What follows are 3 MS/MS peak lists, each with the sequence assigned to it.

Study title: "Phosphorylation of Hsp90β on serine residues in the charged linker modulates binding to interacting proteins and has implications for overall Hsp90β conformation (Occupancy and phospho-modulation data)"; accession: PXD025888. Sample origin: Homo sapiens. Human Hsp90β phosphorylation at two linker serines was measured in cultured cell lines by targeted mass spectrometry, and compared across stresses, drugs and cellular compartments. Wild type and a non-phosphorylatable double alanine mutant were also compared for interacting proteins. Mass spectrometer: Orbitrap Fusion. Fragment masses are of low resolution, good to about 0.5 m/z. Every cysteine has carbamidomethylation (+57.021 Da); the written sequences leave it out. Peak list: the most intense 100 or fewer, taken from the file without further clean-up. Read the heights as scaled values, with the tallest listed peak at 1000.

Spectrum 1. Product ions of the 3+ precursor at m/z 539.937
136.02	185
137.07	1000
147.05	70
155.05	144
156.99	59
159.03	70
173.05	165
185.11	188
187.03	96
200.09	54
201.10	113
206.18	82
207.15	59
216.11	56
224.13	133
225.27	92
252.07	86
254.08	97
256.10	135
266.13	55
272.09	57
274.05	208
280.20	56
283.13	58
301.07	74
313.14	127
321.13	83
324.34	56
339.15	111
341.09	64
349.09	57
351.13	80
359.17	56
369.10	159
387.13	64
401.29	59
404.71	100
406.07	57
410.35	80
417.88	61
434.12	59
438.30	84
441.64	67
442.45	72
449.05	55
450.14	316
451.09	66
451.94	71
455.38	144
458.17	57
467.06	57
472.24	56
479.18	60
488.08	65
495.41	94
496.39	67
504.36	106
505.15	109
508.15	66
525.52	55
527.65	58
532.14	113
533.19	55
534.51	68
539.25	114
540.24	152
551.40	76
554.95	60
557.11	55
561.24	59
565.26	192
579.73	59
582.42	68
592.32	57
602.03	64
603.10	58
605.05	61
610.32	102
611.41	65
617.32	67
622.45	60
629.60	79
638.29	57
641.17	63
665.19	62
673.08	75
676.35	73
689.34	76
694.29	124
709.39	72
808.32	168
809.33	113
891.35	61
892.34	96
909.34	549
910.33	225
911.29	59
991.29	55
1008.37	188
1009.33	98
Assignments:
* 185.11 = y1
* 313.14 = y2
* 450.14 = y3
* 565.26 = y4
* 694.29 = y5
* 808.32 = y6
* 404.71 = y6 2+
* 909.34 = y7
* 455.38 = y7 2+
* 1008.37 = y8
* 561.24 = y9 2+
* 224.13 = b2
* 339.15 = b3
* 610.32 = b6
* 709.39 = b7
* 892.34 = y7-NH3
* 321.13 = b3-H2O
* 479.18 = b5-H2O
* 592.32 = b6-H2O
* 451.09 = y3 isotope
* 809.33 = y6 isotope
* 910.33 = y7 isotope
* 1009.33 = y8 isotope
Suggested sequence: SK[Label:13C(6)15N(2)]DASLVTNEDHQR[Label:13C(6)15N(4)] (confidence 99%)

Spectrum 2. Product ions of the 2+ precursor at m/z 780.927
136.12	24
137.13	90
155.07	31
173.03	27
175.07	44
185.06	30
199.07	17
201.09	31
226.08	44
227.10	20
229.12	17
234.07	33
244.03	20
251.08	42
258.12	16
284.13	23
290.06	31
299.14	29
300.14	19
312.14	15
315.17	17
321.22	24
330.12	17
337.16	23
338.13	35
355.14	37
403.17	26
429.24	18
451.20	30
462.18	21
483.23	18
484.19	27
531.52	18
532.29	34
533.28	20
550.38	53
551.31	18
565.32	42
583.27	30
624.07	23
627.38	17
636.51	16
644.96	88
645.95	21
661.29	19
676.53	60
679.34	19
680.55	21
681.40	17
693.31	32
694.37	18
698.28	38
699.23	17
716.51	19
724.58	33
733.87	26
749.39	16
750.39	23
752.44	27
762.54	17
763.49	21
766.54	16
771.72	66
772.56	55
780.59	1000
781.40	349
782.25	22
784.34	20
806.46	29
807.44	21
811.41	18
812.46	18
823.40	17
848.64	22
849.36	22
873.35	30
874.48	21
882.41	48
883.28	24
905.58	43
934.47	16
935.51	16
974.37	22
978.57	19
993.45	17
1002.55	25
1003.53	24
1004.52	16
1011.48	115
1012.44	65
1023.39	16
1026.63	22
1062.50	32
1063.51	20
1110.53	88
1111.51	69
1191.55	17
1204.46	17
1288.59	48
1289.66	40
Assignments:
* 155.07 = y1
* 226.08 = y2
* 355.14 = y3
* 484.19 = y4
* 583.27 = y5
* 698.28 = y6
* 811.41 = y7
* 882.41 = y8
* 1011.48 = y9
* 1110.53 = y10
* 724.58 = y13 2+
* 201.09 = b2
* 315.17 = b3
* 451.20 = b4
* 550.38 = b5
* 679.34 = b6
* 750.39 = b7
* 978.57 = b9
* 137.13 = y1-H2O
* 337.16 = y3-H2O
* 338.13 = y3-NH3
* 993.45 = y9-H2O
* 532.29 = b5-H2O
* 661.29 = b6-H2O
* 173.03 = a2
* 771.72 = p-H2O 2+
* 551.31 = b5 isotope
* 699.23 = y6 isotope
* 883.28 = y8 isotope
* 1012.44 = y9 isotope
* 1111.51 = y10 isotope
Suggested sequence: LSNK[Label:13C(6)15N(2)]VEAIDVEEAK[Label:13C(6)15N(2)] (confidence 99%)

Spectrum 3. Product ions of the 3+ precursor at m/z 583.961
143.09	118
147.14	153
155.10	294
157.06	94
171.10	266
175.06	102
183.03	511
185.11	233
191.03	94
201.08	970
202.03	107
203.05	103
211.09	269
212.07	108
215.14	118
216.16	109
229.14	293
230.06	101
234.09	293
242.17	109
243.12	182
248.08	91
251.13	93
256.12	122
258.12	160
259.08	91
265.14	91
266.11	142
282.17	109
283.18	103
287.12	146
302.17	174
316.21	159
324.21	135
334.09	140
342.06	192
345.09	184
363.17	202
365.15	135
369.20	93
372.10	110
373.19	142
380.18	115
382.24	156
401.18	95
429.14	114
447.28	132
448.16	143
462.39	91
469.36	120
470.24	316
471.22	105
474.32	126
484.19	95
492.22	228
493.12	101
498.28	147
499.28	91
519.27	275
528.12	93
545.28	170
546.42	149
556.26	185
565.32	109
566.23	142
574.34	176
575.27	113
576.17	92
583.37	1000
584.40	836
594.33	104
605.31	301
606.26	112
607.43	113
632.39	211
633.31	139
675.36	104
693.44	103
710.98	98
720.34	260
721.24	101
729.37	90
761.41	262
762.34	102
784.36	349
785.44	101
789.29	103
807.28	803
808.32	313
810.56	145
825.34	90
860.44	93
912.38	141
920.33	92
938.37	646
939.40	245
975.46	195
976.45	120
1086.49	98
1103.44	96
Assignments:
* 155.10 = y1
* 283.18 = y2
* 382.24 = y3
* 519.27 = y4
* 632.39 = y5
* 761.41 = y6
* 860.44 = y7
* 975.46 = y8
* 171.10 = b2
* 258.12 = b3
* 265.14 = y2-H2O
* 266.11 = y2-NH3
* 143.09 = a2
* 762.34 = y6 isotope
* 976.45 = y8 isotope
Suggested sequence: IGSCTQQDVELHVQK[Label:13C(6)15N(2)] (confidence 99%)